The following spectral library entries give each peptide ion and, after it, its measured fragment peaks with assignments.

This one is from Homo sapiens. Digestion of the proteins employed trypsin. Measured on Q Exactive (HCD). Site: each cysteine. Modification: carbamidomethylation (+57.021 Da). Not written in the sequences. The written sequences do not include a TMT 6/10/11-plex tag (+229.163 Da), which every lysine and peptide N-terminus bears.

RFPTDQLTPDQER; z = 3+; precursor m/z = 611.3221
> 120.081 4 (immonium F)
> 158.092 6 (y1-NH3)
> 175.119 27 (y1)
> 193.640 7 (b1(2+))
> 213.087 10 (internal PD)
> 230.170 32 (intact tag)
> 239.095 5
> 248.181 12
> 253.176 5
> 285.010 8
> 299.062 5
> 314.135 5 (internal PTD)
> 322.653 6 (y5(2+))
> 341.146 7 (internal PDQ)
> 343.713 6
> 344.249 5
> 345.198 6
> 352.226 6
> 355.070 17
> 369.245 6
> 374.737 4
> 376.276 23
> 387.744 16
> 401.724 5
> 414.732 5 (b5-H2O(2+))
> 415.193 4 (y3-NH3)
> 423.737 100 (b5(2+))
> 432.220 35 (y3)
> 470.188 4 (internal PDQE)
> 473.769 5
> 487.767 29 (b6(2+))
> 488.317 5
> 489.360 4
> 505.316 5
> 516.313 20 (b2-NH3)
> 530.312 15
> 544.308 12 (b7(2+))
> 547.248 8 (y4)
> 572.818 6
> 580.835 6
> 585.827 7 (b8-H2O(2+))
> 594.832 8 (b8(2+))
> 602.355 9
> 627.275 6 (y5-NH3)
> 644.300 38 (y5)
> 692.349 5
> 700.872 6 (b10(2+))
> 701.323 8
> 714.408 6 (b4-NH3)
> 745.346 12 (y6)
> 829.440 14 (b5-NH3)
> 839.419 5
> 845.462 6
> 846.466 15 (b5)
> 858.433 10 (y7)
> 957.496 7 (b6-NH3)
> 968.477 5 (y8-H2O)
> 969.465 9 (y8-NH3)
> 974.528 10 (b6)
> 986.489 14 (y8)
> 1062.605 5
> 1063.600 16
> 1065.610 14
> 1066.609 15
Conf.: near certain